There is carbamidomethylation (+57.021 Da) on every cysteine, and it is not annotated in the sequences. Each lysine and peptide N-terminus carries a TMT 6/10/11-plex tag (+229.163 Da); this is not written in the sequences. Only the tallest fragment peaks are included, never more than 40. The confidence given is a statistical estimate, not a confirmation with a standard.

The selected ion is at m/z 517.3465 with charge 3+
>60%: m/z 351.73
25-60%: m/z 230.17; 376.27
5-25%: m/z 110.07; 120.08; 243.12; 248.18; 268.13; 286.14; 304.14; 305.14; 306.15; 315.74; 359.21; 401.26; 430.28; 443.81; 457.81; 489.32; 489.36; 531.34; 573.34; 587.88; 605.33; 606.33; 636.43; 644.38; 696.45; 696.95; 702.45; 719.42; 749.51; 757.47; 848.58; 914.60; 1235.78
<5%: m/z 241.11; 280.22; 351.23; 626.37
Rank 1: KDVLFLK
Match confidence: fair
Alternative assignments: KDVIFLK (speculative)
The I/L forms fit the peaks equally well.
Marked peaks (best match): b2 2+ (351.73), cleaved tag (230.17), y1 (376.27), b3 2+ (401.26), y3 (636.43), b4 2+ (457.81), y2 (489.36), b5 2+ (531.34), F immonium (120.08), y4 (749.51), y5 (848.58), b2 (702.45), b4 (914.60), b6 2+ (587.88)

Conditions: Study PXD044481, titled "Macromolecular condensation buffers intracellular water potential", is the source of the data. The sample derives from Mus musculus. Sample details: material: primary lung fibroblasts; tmt channels: control, hypoosmotic, hyperosmotic, low temperature, high temperature (duplicates) mixed in one run. Protein cleavage by trypsin. Acquisition: HCD on Q Exactive.